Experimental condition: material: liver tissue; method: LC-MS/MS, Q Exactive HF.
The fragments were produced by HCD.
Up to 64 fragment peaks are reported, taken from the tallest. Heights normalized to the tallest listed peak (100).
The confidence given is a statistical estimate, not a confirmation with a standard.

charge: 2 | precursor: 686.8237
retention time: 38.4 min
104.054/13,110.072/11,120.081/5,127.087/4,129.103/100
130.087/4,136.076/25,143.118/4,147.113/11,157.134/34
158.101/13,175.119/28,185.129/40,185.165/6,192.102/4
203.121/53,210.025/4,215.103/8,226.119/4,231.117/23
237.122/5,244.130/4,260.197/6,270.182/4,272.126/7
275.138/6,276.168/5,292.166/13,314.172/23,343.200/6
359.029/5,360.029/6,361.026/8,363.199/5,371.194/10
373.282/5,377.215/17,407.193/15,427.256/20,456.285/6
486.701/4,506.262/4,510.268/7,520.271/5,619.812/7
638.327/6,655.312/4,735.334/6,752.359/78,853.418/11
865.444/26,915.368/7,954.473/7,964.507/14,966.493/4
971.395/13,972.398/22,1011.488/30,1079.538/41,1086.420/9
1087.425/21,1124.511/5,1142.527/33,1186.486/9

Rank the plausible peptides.
MVMGTTNQFSTR
Probability correct: 99%
Close rivals: none close

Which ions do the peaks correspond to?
{"104.054": "immonium M", "120.081": "immonium F", "175.119": "y1", "203.121": "a2", "231.117": "b2", "276.168": "y2", "363.199": "y3", "510.268": "y4", "638.327": "y5", "853.418": "y7", "954.473": "y8", "1011.488": "y9", "1124.511": "y10-18", "1142.527": "y10"}

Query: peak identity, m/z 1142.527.
m/z 1142.527 is due to y10, that is, the last 10 residues (MGTTNQFSTR), charge 1+.

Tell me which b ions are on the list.
b2.

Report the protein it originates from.
Endoplasmic reticulum aminopeptidase 1 (ERAP1, Q9NZ08), residues 874 to 885.

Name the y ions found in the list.
y1, y2, y3, y4, y5, y7, y8, y9 and y10.